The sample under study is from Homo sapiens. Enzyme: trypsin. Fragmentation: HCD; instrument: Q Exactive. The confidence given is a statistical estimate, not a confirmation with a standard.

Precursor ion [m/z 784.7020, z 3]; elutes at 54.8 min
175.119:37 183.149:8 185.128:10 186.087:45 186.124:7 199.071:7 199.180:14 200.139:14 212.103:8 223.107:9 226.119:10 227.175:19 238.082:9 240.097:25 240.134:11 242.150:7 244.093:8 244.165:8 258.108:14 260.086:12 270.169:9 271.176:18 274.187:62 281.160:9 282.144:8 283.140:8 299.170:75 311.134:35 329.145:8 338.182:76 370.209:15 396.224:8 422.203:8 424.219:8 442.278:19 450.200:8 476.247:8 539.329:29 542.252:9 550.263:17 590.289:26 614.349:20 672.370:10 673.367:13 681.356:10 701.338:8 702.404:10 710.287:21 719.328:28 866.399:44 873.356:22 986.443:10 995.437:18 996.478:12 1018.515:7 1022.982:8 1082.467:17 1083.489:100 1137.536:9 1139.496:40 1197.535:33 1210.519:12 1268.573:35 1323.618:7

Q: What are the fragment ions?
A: y1+ 175.119 | y2+ 274.187 | y4+ 476.247 | y5+ 590.289 | y6+ 719.328 | y7+ 866.399 | y8+ 995.437 | y9+ 1082.467 | y10+ 1139.496 | b2+ 258.108 | b3+ 329.145 | b2-H2O+ 240.097 | b3-H2O+ 311.134 | b4-H2O+ 424.219 | b6-H2O+ 681.356

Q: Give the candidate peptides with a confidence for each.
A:
* EQALKELSDQAGSEFENSDVR - almost certain
Probably mixed in: NALANPLYC[+57.0215]PDYR/2 at m/z 783.87, with b2+ 186.087 | b3+ 299.170 | y2+ 338.182 | b4+ 370.209 | y4+ 550.263 | y5+ 710.287 | y6+ 873.356 | y7+ 986.443 | y8+ 1083.489 | y9+ 1197.535 | y10+ 1268.573